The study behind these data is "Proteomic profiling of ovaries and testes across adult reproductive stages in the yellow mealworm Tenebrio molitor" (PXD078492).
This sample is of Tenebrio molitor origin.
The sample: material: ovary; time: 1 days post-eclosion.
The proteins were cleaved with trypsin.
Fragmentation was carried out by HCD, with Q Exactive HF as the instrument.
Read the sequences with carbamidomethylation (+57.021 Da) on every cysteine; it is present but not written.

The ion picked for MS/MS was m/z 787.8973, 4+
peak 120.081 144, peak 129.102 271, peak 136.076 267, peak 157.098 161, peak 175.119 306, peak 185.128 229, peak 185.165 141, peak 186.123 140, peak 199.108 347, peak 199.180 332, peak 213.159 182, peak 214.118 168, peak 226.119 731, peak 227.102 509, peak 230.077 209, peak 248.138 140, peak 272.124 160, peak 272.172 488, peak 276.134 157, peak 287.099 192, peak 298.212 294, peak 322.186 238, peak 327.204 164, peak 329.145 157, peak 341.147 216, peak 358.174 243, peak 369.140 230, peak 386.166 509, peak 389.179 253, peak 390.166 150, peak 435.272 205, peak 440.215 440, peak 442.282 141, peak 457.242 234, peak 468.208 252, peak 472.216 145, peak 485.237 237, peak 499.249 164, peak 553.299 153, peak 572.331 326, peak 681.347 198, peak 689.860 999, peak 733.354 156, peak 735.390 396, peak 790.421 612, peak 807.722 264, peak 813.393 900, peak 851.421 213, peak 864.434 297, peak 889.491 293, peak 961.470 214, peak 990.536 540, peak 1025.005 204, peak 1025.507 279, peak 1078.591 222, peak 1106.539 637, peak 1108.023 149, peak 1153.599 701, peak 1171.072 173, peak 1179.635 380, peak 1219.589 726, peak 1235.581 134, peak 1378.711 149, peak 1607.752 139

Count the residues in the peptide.
Residue count: 27.

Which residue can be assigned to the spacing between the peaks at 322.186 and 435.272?
The spacing comes out at 113.086. That corresponds to leucine or isoleucine (L/I), residue mass 113.084.

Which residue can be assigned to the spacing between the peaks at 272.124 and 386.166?
The peaks are 114.042 apart, matching asparagine (N) with residue mass 114.043.

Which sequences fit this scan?
1. VGDNVLLPEYGGTKVELEENQEYHLFR [high, 99%]

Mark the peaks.
y1 = 175.119; y2 = 322.186; y3 = 435.272; y4 = 572.331; y5 = 735.390; y6 = 864.434; y8 = 1106.539; y9 = 1235.581; y17²⁺ = 1025.005; y20²⁺ = 1219.589; y20³⁺ = 813.393; b2 = 157.098; b3 = 272.124; b4 = 386.166; b5 = 485.237; b4-NH3 = 369.140; b5-NH3 = 468.208; a2 = 129.102; a4 = 358.174; a5 = 457.242; int. GDN = 287.099; int. NVL = 327.204; int. DNV = 329.145; int. PEY = 390.166; immonium F = 120.081; immonium Y = 136.076; y17²⁺ iso1 = 1025.507

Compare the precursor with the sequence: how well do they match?
The calculated m/z comes out at 787.8951, for an error of +2.8 ppm.

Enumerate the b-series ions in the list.
b2, b3, b4 and b5.